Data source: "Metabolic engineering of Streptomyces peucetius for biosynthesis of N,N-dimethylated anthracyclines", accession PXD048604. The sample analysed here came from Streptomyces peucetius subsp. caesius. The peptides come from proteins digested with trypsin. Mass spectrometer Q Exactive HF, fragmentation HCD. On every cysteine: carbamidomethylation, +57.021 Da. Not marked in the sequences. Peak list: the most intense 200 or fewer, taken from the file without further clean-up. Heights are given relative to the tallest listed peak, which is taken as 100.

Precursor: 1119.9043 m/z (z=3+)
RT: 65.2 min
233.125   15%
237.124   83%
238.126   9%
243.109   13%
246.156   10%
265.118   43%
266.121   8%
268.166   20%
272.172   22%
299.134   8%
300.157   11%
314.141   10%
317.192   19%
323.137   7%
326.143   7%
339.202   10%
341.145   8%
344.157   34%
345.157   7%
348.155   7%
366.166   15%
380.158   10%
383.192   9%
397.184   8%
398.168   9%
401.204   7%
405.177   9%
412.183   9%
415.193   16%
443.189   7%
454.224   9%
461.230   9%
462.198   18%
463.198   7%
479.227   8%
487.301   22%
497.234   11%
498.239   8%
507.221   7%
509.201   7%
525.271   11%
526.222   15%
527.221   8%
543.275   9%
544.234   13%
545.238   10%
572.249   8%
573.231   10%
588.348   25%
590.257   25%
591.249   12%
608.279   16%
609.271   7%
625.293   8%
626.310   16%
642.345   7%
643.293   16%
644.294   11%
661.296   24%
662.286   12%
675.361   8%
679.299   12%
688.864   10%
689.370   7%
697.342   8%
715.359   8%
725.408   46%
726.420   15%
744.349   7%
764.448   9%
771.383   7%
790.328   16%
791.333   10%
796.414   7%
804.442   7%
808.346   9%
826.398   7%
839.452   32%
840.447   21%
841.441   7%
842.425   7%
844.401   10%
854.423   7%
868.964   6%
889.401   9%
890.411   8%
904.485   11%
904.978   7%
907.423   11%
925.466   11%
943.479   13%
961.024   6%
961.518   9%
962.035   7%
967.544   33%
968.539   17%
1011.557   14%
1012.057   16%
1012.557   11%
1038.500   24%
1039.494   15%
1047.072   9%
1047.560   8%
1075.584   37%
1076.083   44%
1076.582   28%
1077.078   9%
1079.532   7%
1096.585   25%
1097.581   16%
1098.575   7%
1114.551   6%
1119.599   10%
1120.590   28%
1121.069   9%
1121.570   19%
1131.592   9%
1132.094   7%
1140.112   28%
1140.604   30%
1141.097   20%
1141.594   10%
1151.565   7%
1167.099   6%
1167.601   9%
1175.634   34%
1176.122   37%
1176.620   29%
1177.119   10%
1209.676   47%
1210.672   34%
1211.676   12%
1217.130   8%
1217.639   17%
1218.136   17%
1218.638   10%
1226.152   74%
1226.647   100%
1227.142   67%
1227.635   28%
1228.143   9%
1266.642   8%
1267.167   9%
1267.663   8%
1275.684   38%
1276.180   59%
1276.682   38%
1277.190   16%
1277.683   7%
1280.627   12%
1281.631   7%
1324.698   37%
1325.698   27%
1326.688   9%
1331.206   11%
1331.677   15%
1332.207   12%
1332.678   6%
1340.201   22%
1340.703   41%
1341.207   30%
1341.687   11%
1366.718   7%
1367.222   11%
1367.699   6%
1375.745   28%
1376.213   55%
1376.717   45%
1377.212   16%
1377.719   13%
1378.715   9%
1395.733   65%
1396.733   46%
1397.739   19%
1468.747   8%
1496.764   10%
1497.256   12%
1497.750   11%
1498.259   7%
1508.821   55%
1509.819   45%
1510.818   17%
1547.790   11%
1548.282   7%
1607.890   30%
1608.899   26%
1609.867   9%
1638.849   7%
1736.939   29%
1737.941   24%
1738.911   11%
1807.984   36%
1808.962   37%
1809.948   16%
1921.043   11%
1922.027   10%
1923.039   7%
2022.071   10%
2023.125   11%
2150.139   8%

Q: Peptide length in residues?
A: 33 residues.

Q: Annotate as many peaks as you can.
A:
| m/z | ion |
|---|---|
| 246.156 | y2 +AR |
| 317.192 | y3 +A |
| 487.301 | y5 +GI |
| 588.348 | y6 +T |
| 725.408 | y7 +H |
| 839.452 | y8 +N |
| 967.544 | y9 +K |
| 1096.585 | y10 +E |
| 1209.676 | y11 +L |
| 1324.698 | y12 +D |
| 1395.733 | y13 +A |
| 1508.821 | y14 +I |
| 1607.890 | y15 +V |
| 804.442 | y15 2+ |
| 1736.939 | y16 +E |
| 868.964 | y16 2+ |
| 1807.984 | y17 +A |
| 904.485 | y17 2+ |
| 1921.043 | y18 +L |
| 961.024 | y18 2+ |
| 2022.071 | y19 +T |
| 1011.557 | y19 2+ |
| 1047.072 | y20 2+ +A |
| 2150.139 | y21 +G |
| 1075.584 | y21 2+ |
| 1140.112 | y22 2+ +E |
| 1175.634 | y23 2+ +A |
| 1226.152 | y24 2+ +T |
| 1275.684 | y25 2+ +V |
| 1340.201 | y26 2+ +E |
| 1375.745 | y27 2+ +A |
| 1496.764 | y30 2+ +GGQ |
| 265.118 | b2 +TY |
| 366.166 | b3 +T |
| 608.279 | b6 +GGQ |
| 679.299 | b7 +A |
| 808.346 | b8 +E |
| 907.423 | b9 +V |
| 1131.592 | y22-NH3 2+ |
| 1167.099 | y23-NH3 2+ |
| 1217.130 | y24-H2O 2+ |
| 1217.639 | y24-NH3 2+ |
| 1267.167 | y25-NH3 2+ |
| 1331.206 | y26-H2O 2+ |
| 1331.677 | y26-NH3 2+ |
| 1366.718 | y27-H2O 2+ |
| 348.155 | b3-H2O |
| 405.177 | b4-H2O |
| 462.198 | b5-H2O |
| 590.257 | b6-H2O |
| 591.249 | b6-NH3 |
| 661.296 | b7-H2O |
| 662.286 | b7-NH3 |
| 790.328 | b8-H2O |
| 889.401 | b9-H2O |
| 1547.790 | b31-H2O 2+ |
| 237.124 | a2 |
| 243.109 | GGQ internal |
| 300.157 | AEV internal |
| 344.157 | TGGQ internal |
| 401.204 | AEVT internal |
| 238.126 | a2 iso1 |
| 266.121 | b2 iso1 |
| 345.157 | TGGQ internal iso1 |
| 463.198 | b5-H2O iso1 |
| 791.333 | b8-H2O iso1 |
| 890.411 | b9-H2O iso1 |
| 961.518 | y18 2+ iso1 |
| 968.539 | y9 iso1 |
| 1012.057 | y19 2+ iso1 |
| 1012.557 | y19 2+ iso2 |
| 1076.083 | y21 2+ iso1 |
| 1076.582 | y21 2+ iso2 |
| 1077.078 | y21 2+ iso3 |
| 1097.581 | y10 iso1 |
| 1098.575 | y10 iso2 |
| 1132.094 | y22-NH3 2+ iso1 |
| 1140.604 | y22 2+ iso1 |
| 1141.097 | y22 2+ iso2 |
| 1141.594 | y22 2+ iso3 |
| 1167.601 | y23-NH3 2+ iso1 |
| 1210.672 | y11 iso1 |
| 1211.676 | y11 iso2 |
| 1218.136 | y24-NH3 2+ iso1 |
| 1218.638 | y24-NH3 2+ iso2 |
| 1226.647 | y24 2+ iso1 |
| 1227.142 | y24 2+ iso2 |
| 1227.635 | y24 2+ iso3 |
| 1267.663 | y25-NH3 2+ iso1 |
| 1276.180 | y25 2+ iso1 |
| 1276.682 | y25 2+ iso2 |
| 1277.190 | y25 2+ iso3 |
| 1325.698 | y12 iso1 |
| 1340.703 | y26 2+ iso1 |
| 1341.207 | y26 2+ iso2 |
| 1367.222 | y27-H2O 2+ iso1 |
| 1396.733 | y13 iso1 |
| 1397.739 | y13 iso2 |
| 1497.256 | y30 2+ iso1 |
| 1497.750 | y30 2+ iso2 |
| 1498.259 | y30 2+ iso3 |
| 1509.819 | y14 iso1 |
| 1510.818 | y14 iso2 |
| 1548.282 | b31-H2O 2+ iso1 |
| 1608.899 | y15 iso1 |
| 1737.941 | y16 iso1 |

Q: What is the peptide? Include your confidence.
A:
* TYTGGQAEVTAEGATLAEVIADLEKNHTGIAAR, probability 99%

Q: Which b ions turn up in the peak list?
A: b2, b3, b6, b7, b8 and b9.

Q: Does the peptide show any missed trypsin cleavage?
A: Uncut after K25; total 1.

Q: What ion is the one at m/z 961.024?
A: The peak at m/z 961.024 is the ion y18 2+, which here means the last 18 residues (LAEVIADLEKNHTGIAAR), charge 2+.

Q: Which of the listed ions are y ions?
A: y2, y3, y5, y6, y7, y8, y9, y10, y11, y12, y13, y14, y15, y16, y17, y18, y19, y20, y21, y22, y23, y24, y25, y26, y27 and y30.